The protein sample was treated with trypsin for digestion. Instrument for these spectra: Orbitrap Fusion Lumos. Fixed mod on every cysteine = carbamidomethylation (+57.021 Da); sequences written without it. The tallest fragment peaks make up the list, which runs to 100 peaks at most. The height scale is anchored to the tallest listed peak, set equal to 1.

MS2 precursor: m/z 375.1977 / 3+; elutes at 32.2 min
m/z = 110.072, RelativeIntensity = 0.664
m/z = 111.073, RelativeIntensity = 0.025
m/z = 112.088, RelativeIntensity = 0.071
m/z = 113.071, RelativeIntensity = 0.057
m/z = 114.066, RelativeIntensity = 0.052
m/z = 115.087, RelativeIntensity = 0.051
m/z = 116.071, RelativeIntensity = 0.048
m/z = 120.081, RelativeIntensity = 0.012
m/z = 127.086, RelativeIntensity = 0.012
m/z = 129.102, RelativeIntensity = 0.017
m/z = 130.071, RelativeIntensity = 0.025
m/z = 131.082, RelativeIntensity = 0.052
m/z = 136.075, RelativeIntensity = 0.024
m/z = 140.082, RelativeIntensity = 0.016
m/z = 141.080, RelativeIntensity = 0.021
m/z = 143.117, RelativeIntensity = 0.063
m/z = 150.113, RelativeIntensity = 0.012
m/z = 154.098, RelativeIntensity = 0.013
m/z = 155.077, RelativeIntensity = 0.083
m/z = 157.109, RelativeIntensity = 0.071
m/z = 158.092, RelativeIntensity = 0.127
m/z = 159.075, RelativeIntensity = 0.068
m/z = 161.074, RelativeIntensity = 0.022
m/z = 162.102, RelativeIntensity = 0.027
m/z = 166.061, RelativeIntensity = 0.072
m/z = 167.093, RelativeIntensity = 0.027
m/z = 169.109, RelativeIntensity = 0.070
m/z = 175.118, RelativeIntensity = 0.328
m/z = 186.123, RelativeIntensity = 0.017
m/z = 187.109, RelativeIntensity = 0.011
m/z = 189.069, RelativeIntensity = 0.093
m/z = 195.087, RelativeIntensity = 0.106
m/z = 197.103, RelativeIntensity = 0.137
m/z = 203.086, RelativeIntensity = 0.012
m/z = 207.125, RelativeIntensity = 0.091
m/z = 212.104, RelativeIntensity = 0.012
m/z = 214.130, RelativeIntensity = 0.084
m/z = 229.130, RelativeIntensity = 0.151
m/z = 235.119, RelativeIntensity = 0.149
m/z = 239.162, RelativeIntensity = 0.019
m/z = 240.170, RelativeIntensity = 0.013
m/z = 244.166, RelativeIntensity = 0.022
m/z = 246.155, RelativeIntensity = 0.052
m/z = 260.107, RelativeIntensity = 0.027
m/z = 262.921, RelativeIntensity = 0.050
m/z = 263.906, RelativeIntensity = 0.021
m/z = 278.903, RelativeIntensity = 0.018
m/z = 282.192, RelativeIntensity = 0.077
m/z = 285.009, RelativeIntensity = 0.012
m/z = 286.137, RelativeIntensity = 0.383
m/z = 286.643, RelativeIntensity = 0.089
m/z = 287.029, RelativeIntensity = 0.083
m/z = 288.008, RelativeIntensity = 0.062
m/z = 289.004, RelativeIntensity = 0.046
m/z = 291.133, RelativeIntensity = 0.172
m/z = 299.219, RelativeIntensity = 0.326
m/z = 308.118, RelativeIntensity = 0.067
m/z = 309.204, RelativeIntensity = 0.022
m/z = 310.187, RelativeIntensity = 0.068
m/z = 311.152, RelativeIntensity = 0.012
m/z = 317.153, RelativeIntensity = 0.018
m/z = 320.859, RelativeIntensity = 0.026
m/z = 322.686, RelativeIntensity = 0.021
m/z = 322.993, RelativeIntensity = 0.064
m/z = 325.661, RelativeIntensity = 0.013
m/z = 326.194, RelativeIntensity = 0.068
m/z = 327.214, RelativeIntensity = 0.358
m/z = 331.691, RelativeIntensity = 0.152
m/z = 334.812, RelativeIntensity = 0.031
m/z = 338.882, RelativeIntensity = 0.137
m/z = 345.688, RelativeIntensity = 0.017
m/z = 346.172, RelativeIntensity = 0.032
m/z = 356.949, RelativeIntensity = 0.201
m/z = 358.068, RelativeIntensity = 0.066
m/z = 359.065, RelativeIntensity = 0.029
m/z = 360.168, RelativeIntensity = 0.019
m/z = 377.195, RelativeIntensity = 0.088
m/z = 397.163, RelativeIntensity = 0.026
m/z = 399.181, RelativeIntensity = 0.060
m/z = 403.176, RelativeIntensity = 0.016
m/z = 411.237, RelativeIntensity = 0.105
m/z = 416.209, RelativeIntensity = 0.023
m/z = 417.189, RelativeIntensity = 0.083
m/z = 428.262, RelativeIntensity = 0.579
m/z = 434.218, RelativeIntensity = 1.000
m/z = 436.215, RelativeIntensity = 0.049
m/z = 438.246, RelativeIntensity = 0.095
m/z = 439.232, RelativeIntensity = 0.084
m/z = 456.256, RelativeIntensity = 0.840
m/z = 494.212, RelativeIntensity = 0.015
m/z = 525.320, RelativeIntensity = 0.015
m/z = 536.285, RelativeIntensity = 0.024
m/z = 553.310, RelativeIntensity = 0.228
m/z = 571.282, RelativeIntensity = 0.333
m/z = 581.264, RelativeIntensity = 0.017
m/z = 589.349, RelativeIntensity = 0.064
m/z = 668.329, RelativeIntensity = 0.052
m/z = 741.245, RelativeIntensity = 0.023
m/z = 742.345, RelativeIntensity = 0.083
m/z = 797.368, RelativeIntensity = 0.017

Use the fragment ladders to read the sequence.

A precursor at m/z 375.1977 with charge 3+ means a neutral mass of 1122.571 Da.

y series (read from the C-terminus; start 19.018, water plus a proton):
y1 175.118: +156.100 = R
y2 246.155: +71.037 = A
y3 377.195: +131.040 = M
y4 434.218: +57.023 = G
y5 571.282: +137.064 = H
y6 668.329: +97.047 = P
y7 797.368: +129.039 = E
Last y -> MH+ (whole peptide): 326.21 = a gap that this step does not resolve

Reading the b ions from the N-terminus, with a proton (1.007) as the start:
b2 214.130: +213.123 = possibly G + R, or N + V
b3 327.214: +113.084 = L/I
b4 456.256: +129.042 = E
b5 553.310: +97.054 = P

These steps get as far as <gap 213.123>LEPHGMAR, leaving the gaps open. L is written for L/I.

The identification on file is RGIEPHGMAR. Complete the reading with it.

Gap 213.123 -> RG (213.123)
Peptide mass: 1122.572 Da (calculated).

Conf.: 99%
Peak identities:
- immonium H, 110.072
- immonium R-NH3, 112.088
- y1-H2O, 157.109
- y1-NH3, 158.092
- int GM-CO, 161.074
- int HG-CO, 167.093
- y1, 175.118
- int GM, 189.069
- int HG, 195.087
- b2-NH3, 197.103
- int MA, 203.086
- int PH-CO, 207.125
- b2, 214.130
- y2-NH3, 229.130
- int PH, 235.119
- y2, 246.155
- int GMA, 260.107
- y5^2, 286.137
- a3, 299.219
- b3-H2O, 309.204
- b3-NH3, 310.187
- b3, 327.214
- b6^2, 345.688
- y3-NH3, 360.168
- y3, 377.195
- int HGMA, 397.163
- y4-H2O, 416.209
- y4-NH3, 417.189
- a4, 428.262
- y4, 434.218
- b4-H2O, 438.246
- b4-NH3, 439.232
- b4, 456.256
- b5-NH3, 536.285
- b5, 553.310
- y5, 571.282
- y6, 668.329
- y7, 797.368